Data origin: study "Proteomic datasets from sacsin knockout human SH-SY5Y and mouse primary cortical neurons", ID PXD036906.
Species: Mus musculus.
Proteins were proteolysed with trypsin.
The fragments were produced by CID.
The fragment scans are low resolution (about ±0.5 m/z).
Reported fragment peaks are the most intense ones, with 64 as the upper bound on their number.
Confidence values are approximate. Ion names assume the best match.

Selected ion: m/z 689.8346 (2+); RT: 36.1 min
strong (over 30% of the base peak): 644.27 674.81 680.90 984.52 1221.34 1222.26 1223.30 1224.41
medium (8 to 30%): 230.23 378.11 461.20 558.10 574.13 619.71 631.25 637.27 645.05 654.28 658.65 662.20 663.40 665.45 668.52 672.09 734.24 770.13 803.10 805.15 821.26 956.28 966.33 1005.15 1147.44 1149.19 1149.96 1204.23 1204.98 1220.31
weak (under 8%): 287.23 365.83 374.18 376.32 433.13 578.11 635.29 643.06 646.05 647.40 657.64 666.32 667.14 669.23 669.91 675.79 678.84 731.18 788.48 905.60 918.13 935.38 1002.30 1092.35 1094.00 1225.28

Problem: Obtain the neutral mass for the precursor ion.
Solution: Take the m/z, subtract 1.00728, multiply what remains by 2, and you get 1377.655 Da.

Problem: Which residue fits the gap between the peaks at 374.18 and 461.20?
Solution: gap=87.02; residue=serine (S); residue mass=87.03

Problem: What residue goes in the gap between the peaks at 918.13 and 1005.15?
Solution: The interval measures 87.02 and matches serine (S), residue mass 87.03.

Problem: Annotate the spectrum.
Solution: 680.90 is precursor-H2O++; 984.52 is b7; 574.13 is b4; 821.26 is b6; 1204.23 is b9; 1147.44 is b8; 805.15 is y6; 378.11 is y3-NH3; 1005.15 is y8; 734.24 is b5; 966.33 is b7-H2O; 803.10 is b6-H2O; 461.20 is b3; 558.10 is y4; 956.28 is a7; 287.23 is b1; 1092.35 is y9; 918.13 is y7; 374.18 is b2; 433.13 is a3

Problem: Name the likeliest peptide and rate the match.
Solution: [TMT6plex]-GSSLC[Carbamidomethyl]SYYGR
Confidence: 0.99
Not ruled out: none close

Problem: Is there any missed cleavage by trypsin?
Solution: No, none.